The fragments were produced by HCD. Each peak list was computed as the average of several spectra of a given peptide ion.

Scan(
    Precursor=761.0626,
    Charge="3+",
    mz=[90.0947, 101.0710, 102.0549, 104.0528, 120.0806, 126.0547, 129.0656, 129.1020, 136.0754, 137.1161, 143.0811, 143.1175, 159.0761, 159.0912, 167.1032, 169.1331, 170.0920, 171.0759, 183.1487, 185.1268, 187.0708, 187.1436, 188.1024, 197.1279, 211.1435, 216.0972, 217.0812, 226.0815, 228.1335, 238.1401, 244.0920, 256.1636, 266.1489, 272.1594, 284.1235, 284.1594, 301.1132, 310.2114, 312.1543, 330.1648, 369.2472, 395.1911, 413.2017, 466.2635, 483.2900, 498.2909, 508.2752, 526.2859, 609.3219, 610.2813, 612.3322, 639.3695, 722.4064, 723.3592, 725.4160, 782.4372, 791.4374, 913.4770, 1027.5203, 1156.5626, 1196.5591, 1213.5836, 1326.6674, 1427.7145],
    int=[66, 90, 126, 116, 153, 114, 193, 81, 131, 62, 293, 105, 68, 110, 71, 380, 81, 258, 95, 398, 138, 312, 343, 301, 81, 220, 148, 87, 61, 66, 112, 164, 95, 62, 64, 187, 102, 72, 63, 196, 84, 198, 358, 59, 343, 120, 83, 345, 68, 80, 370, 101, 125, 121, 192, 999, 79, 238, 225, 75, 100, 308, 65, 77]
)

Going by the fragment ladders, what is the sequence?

The 3+ precursor at m/z 761.0626 corresponds to a neutral mass of 2280.166 Da.

y ions read from the C-terminal end; the starting point is water plus a proton (19.018):
y1 185.1268: +166.1090 = R(+10.01)
y2 256.1636: +71.0368 = A
y3 369.2472: +113.0836 = L/I
y4 483.2900: +114.0428 = N
y5 612.3322: +129.0422 = E
y6 725.4160: +113.0838 = L/I
y7 782.4372: +57.0212 = G
y8 913.4770: +131.0398 = M
y9 1027.5203: +114.0433 = N
y10 1156.5626: +129.0423 = E
y11 1213.5836: +57.0210 = G
y12 1326.6674: +113.0838 = L/I
y13 1427.7145: +101.0471 = T
Difference between MH+ and the last y ion: 853.46 = a gap, not read here

So far the sequence reads [gap 853.46]TLGENMGLENLAR(+10.01), with masses in place of the unread parts. Any L could be I.

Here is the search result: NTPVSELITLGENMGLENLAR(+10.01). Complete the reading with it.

Gap 853.46 -> NTPVSELI (853.455)
Its calculated mass is 2280.166 Da, and the precursor gives 2280.166.

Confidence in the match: near certain
Labelled peaks: 102.0549 [imm. E] | 104.0528 [imm. M] | 159.0761 [int. GE-CO] | 169.1331 [int. PV-CO] | 185.1268 [y1] | 187.0708 [int. GE] | 188.1024 [a2] | 197.1279 [int. PV] | 216.0972 [b2] | 217.0812 [int. SE] | 226.0815 [int. EN-H2O] | 228.1335 [int. NL] | 244.0920 [int. EN] | 256.1636 [y2] | 266.1489 [int. PVS-H2O] | 272.1594 [int. TLG] | 284.1594 [int. PVS] | 301.1132 [int. GEN] | 312.1543 [int. SEL-H2O] | 330.1648 [int. SEL] | 369.2472 [y3] | 395.1911 [b4-NH3] | 413.2017 [int. PVSE] | 466.2635 [y4-NH3] | 483.2900 [y4] | 526.2859 [int. PVSEL] | 610.2813 [b6-H2O] | 612.3322 [y5] | 639.3695 [int. PVSELI] | 723.3592 [b7-H2O] | 725.4160 [y6] | 782.4372 [y7] | 913.4770 [y8] | 1027.5203 [y9] | 1156.5626 [y10] | 1196.5591 [y11-NH3] | 1213.5836 [y11] | 1326.6674 [y12] | 1427.7145 [y13]